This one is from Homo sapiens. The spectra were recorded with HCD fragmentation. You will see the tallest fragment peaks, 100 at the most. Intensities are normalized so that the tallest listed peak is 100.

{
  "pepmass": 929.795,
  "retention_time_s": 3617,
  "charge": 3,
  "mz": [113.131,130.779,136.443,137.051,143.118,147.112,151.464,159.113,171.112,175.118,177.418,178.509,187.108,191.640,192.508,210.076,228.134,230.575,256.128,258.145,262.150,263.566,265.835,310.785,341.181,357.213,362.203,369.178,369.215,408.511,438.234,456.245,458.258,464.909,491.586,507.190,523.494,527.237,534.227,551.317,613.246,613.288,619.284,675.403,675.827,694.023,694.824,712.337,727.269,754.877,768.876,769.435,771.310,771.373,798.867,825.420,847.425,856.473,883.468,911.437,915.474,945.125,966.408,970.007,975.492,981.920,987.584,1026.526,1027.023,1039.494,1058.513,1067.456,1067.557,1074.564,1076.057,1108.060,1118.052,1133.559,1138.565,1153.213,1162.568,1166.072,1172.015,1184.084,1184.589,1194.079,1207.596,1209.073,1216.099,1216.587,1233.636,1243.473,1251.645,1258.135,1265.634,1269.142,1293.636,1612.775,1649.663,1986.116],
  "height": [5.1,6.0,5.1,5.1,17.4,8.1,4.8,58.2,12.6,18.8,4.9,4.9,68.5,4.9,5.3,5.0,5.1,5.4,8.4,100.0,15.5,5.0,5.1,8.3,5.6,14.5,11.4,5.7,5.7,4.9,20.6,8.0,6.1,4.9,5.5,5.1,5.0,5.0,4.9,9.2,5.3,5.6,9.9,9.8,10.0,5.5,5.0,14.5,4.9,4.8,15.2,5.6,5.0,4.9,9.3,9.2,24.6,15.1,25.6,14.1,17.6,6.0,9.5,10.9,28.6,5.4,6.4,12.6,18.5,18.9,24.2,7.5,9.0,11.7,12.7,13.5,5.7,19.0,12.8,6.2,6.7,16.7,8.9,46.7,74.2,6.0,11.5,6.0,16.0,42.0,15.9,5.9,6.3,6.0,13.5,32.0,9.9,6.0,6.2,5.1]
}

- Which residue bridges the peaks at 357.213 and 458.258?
  Peak-to-peak difference 101.045; matches threonine (T), residue mass 101.048.

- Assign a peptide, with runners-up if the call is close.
  - SVAVTDVNGDGRHDLLVGAPLYM[Oxidation]ESR | 0.99

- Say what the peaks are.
  159.113 → a2
175.118 → y1
187.108 → b2
228.134 → internal VGA
258.145 → b3
262.150 → y2
357.213 → b4
458.258 → b5
712.337 → b14 2+
768.876 → b15 2+
825.420 → b16 2+
883.468 → y16-CH4SO 2+
911.437 → y7
915.474 → y16 2+
975.492 → y9-CH4SO
1026.526 → y19-CH4SO 2+
1027.023 → y19-CH4SO 2+ 13C
1039.494 → y9
1058.513 → y19 2+
1074.564 → y10-CH4SO
1076.057 → y20-CH4SO 2+
1108.060 → y20 2+
1138.565 → y10
1207.596 → y22-NH3 2+
1216.099 → y22 2+
1233.636 → y11-H2O
1251.645 → y11
1265.634 → y23 2+